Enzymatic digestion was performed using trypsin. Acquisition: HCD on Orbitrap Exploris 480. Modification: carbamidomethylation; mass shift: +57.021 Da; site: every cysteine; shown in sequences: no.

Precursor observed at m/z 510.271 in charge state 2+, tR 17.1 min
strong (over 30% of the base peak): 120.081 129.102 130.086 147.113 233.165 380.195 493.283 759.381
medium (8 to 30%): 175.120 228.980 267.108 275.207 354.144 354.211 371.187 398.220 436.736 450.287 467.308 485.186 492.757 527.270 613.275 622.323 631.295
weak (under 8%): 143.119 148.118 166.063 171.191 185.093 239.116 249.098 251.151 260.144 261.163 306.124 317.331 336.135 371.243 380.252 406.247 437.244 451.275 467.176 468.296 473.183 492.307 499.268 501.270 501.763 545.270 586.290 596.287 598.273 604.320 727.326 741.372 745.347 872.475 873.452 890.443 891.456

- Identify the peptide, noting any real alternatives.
  FIHESMKK 99%

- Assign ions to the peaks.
  - imm. F, 120.081
- y(1)-H2O, 129.102
- y(1)-NH3, 130.086
- y(1), 147.113
- y(1) isotope, 148.118
- a(2), 233.165
- int. HE-CO, 239.116
- int. HE-H2O, 249.098
- int. IH, 251.151
- int. MK, 260.144
- b(2), 261.163
- int. HE, 267.108
- y(2), 275.207
- int. HES, 354.144
- y(6)-H2O^2, 371.187
- y(6)^2, 380.195
- b(3), 398.220
- y(3), 406.247
- y(7)^2, 436.736
- y(4), 493.283
- a(4), 499.268
- precursor-H2O^2, 501.270
- precursor-NH3^2, 501.763
- b(4), 527.270
- b(5)-H2O, 596.287
- y(5)-H2O, 604.320
- y(5), 622.323
- b(6)-H2O, 727.326
- y(6)-H2O, 741.372
- b(6), 745.347
- y(6), 759.381
- y(7), 872.475

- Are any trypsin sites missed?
  Missed after K7; count 1.

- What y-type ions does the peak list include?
  y1, y2, y3, y4, y5, y6 and y7.